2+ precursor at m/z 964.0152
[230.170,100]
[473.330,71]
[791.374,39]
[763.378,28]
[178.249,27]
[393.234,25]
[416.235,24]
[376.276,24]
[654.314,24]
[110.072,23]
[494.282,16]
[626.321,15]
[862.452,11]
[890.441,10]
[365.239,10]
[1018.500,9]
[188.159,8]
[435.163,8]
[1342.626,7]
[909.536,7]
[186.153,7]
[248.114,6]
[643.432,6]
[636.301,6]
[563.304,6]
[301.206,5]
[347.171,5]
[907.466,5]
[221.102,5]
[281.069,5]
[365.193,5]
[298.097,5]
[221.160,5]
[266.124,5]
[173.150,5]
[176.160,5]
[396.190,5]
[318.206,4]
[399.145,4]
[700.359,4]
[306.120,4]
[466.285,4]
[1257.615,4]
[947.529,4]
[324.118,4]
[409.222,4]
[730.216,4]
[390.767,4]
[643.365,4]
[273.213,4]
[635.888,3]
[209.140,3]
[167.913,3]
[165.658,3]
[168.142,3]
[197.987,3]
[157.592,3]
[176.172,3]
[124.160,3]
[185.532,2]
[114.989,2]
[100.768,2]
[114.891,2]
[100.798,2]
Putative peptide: [TMT6plex]-YTC[Carbamidomethyl]HVQHEGLPK[TMT6plex]
Match confidence: 99%
Modified residues: a TMT 6/10/11-plex tag on the N-terminus, carbamidomethylation on C3 and a TMT 6/10/11-plex tag on K12; Monoisotopic mass: 1926.0187 Da; Precursor error: -1.5 ppm; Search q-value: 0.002; Residues whose order the peaks leave open: H7-E8, G9-L10
What each peak is:
110.072	H immonium
230.170	cleaved tag
266.124	int QH
298.097	int C[Carbamidomethyl]H
365.193	int HVQ
365.239	a1
376.276	y1
393.234	b1
399.145	int TC[Carbamidomethyl]H
466.285	a2
473.330	y2
494.282	b2
626.321	a3
636.301	b3-H2O
643.432	y4
654.314	b3
763.378	a4
791.374	b4
862.452	a5
890.441	b5
909.536	y6
1018.500	b6

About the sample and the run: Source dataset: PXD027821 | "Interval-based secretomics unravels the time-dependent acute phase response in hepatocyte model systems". The biological material was derived from Homo sapiens. Sample details: material: secretome (cell culture supernatant). Protein digestion was performed with trypsin. Tandem mass spectra were obtained on Q Exactive.